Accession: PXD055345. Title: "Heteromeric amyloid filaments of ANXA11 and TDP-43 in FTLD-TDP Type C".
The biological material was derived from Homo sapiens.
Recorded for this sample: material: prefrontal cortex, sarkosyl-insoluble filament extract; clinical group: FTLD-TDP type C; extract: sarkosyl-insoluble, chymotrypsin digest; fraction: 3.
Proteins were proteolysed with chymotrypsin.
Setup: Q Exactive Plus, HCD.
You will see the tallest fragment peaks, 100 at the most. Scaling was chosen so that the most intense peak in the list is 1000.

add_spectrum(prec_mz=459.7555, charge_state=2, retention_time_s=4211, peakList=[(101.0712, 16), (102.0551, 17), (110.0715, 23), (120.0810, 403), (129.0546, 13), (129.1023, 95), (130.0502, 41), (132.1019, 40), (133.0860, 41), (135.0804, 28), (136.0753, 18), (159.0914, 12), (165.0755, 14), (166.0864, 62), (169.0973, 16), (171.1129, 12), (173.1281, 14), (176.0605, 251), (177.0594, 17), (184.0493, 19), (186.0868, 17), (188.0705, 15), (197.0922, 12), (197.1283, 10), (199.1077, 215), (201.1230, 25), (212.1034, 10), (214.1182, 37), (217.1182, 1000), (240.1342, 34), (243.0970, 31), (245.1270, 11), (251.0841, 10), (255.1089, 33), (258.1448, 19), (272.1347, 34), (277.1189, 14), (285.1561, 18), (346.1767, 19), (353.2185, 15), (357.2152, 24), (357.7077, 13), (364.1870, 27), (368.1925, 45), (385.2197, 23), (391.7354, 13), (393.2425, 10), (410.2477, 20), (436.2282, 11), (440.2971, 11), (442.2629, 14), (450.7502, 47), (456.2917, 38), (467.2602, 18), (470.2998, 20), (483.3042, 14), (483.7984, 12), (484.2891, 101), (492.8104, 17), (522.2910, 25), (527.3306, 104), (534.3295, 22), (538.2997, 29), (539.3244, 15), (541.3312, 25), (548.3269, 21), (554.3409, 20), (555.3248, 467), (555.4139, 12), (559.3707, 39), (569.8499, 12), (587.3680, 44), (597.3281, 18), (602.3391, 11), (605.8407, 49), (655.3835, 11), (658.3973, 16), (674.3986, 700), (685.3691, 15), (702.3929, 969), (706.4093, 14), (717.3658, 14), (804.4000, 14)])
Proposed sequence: DRLVAFPT [confident, 99%]
Modified residues: none | Formula: C42H67N11O12 | Theoretical neutral mass: 917.4971 Da | Backbone bonds with an ion: 5 of 7 | From protein: Guided entry of tail-anchored proteins factor 1 (GET1, O00258) | Location: 140-147 | Precursor neutral mass: 917.496 Da | Termini: one end was not made by the enzyme | Order taken from the database: D1-R2, P7-T8
Fragment annotation: 102.0551 [y1-H2O+]; 120.0810 [imm F]; 171.1129 [int(VA)]; 199.1077 [y2-H2O+]; 217.1182 [y2+]; 245.1270 [int(FP)]; 255.1089 [b2-NH3+]; 272.1347 [b2+]; 346.1767 [y3-H2O+]; 364.1870 [y3+]; 368.1925 [b3-NH3+]; 385.2197 [b3+]; 440.2971 [int(RLVA)]; 450.7502 [precursor-H2O++]; 456.2917 [a4+]; 467.2602 [b4-NH3+]; 484.2891 [b4+]; 527.3306 [a5+]; 538.2997 [b5-NH3+]; 555.3248 [b5+]; 674.3986 [a6+]; 685.3691 [b6-NH3+]; 702.3929 [b6+]